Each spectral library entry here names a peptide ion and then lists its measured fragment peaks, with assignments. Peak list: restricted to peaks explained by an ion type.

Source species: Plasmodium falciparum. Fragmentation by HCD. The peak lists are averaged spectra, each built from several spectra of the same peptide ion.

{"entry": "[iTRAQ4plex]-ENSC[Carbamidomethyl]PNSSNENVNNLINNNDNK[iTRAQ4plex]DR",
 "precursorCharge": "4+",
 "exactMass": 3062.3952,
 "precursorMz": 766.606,
 "productMz": [133.044, 145.109, 175.120, 184.072, 184.109, 186.124, 200.140, 201.099, 202.083, 212.104, 214.119, 216.099, 226.083, 228.135, 229.094, 230.078, 244.093, 246.157, 274.152, 281.125, 290.147, 299.136, 328.163, 338.697, 342.178, 358.136, 388.196, 447.232, 457.218, 475.228, 502.276, 510.255, 558.765, 562.344, 567.276, 607.265, 615.307, 617.249, 623.818, 629.262, 635.260, 659.363, 676.389, 680.360, 728.869, 737.383, 785.892, 791.414, 794.405, 843.938, 846.355, 905.466, 915.373, 933.387, 1019.503, 1116.521, 1133.545, 1229.604, 1246.630, 1359.713],
 "abundance": [10, 16, 41, 13, 10, 13, 12, 5, 13, 48, 17, 8, 16, 11, 47, 5, 22, 9, 19, 10, 6, 11, 12, 11, 23, 8, 23, 12, 35, 34, 6, 6, 9, 5, 26, 49, 6, 44, 27, 5, 100, 7, 46, 16, 7, 12, 16, 7, 24, 8, 22, 8, 5, 6, 16, 15, 45, 7, 26, 7],
 "assignment": ["imm. C(cam)", "intact tag", "y1+", "internal-NS-H2O", "internal-PN-CO", "internal-NV-CO", "internal-NL-CO", "internal-NN-CO", "internal-NS", "internal-PN", "internal-NV", "internal-NE-CO", "internal-NE-H2O", "internal-NL", "internal-NN", "internal-ND", "internal-NE", "a1+", "b1+", "internal-PNS-H2O", "y2+", "internal-PNS", "internal-NVN", "y4++", "internal-NNL", "internal-NEN", "b2+", "a3+", "b3-H2O+", "b3+", "internal-DNK[iTRAQ4plex]", "y7++", "y8-NH3++", "y3+", "y8++", "a4+", "y9-NH3++", "b4-H2O+", "y9++", "internal-PNSSNE", "b4+", "y4-NH3+", "y4+", "y10++", "y11-NH3++", "y11++", "y12-NH3++", "y5+", "y12++", "y13++", "b6+", "y6+", "b7-H2O+", "b7+", "y7+", "y8-NH3+", "y8+", "y9-NH3+", "y9+", "y10+"]}
Probability: 0.99

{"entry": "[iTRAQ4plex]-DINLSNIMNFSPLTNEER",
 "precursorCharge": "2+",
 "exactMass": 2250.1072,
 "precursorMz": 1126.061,
 "productMz": [104.053, 145.108, 175.119, 260.137, 294.181, 304.161, 312.191, 345.227, 373.220, 487.265, 600.349, 648.293, 669.370, 687.379, 783.419, 801.422, 841.410, 858.431, 914.512, 945.464, 1092.528, 1206.572, 1337.612, 1564.735],
 "abundance": [7, 30, 36, 54, 7, 8, 10, 8, 33, 100, 48, 7, 9, 21, 12, 43, 14, 37, 28, 21, 16, 20, 26, 7],
 "assignment": ["imm. M", "intact tag", "y1+", "b1+", "internal-PLT-H2O", "y2+", "internal-PLT", "a2+", "b2+", "b3+", "b4+", "y5+", "b5-H2O+", "b5+", "b6-H2O+", "b6+", "y7-NH3+", "y7+", "b7+", "y8+", "y9+", "y10+", "y11+", "y13+"]}
Probability: 0.99

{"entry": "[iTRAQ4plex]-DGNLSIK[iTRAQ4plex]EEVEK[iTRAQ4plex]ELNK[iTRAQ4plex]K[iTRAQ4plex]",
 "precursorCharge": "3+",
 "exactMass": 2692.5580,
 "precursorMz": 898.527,
 "productMz": [145.109, 291.215, 431.201, 516.293, 544.283, 563.414, 596.394, 613.309, 631.321, 637.846, 677.459, 687.377, 710.451, 812.151, 892.522, 919.590, 952.527, 975.594],
 "abundance": [36, 100, 31, 10, 22, 16, 38, 11, 12, 19, 14, 12, 8, 55, 32, 11, 10, 8],
 "assignment": ["intact tag", "y1+", "b3+", "a4+", "b4+", "y2+", "y6++", "b5-H2O+", "b5+", "b9++", "y3+", "b10++", "y8++", "y16+++", "precursor-H2O+++", "y5+", "b13++", "y11++"]}
Probability: 0.99

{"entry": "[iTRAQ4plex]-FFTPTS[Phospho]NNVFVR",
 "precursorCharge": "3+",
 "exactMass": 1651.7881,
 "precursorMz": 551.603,
 "productMz": [145.109, 158.093, 175.120, 219.150, 229.094, 247.145, 257.162, 264.184, 274.189, 292.179, 404.231, 411.253, 421.257, 439.249, 512.301, 520.326, 522.286, 540.296, 617.343, 634.369, 720.387, 748.413, 817.433],
 "abundance": [14, 5, 45, 10, 3, 7, 8, 5, 20, 22, 9, 3, 100, 28, 9, 42, 69, 63, 7, 28, 4, 3, 7],
 "assignment": ["intact tag", "y1-NH3+", "y1+", "internal-VF-CO", "internal-NN", "internal-VF", "y2-NH3+", "a1+", "y2+", "b1+", "y3-NH3+", "a2+", "y3+", "b2+", "a3+", "y4+", "b3-H2O+", "b3+", "y5-NH3+", "y5+", "b5-H2O+", "y6+", "y7-H3PO4+"]}
Probability: 0.85
Not ruled out: [iTRAQ4plex]-FFTPT[Phospho]SNNVFVR | 0.10

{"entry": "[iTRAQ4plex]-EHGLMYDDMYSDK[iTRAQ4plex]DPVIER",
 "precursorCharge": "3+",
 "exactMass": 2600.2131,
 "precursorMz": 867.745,
 "productMz": [110.072, 136.076, 145.108, 175.119, 246.157, 274.153, 308.173, 411.211, 500.800, 503.261, 553.242, 581.317, 613.368, 712.357, 728.391, 748.881, 806.391, 994.933, 1067.506, 1096.010, 1164.546],
 "abundance": [15, 31, 42, 28, 14, 20, 9, 9, 27, 9, 9, 17, 100, 10, 36, 14, 9, 21, 8, 16, 11],
 "assignment": ["imm. H", "imm. Y", "intact tag", "y1+", "a1+", "b1+", "internal-HGL", "b2+", "y7++", "internal-DK[iTRAQ4plex]D", "b8++", "b4+", "y5+", "b5+", "y6+", "y11++", "y12++", "b14++", "y16++", "y17++", "y18++"]}
Probability: 0.99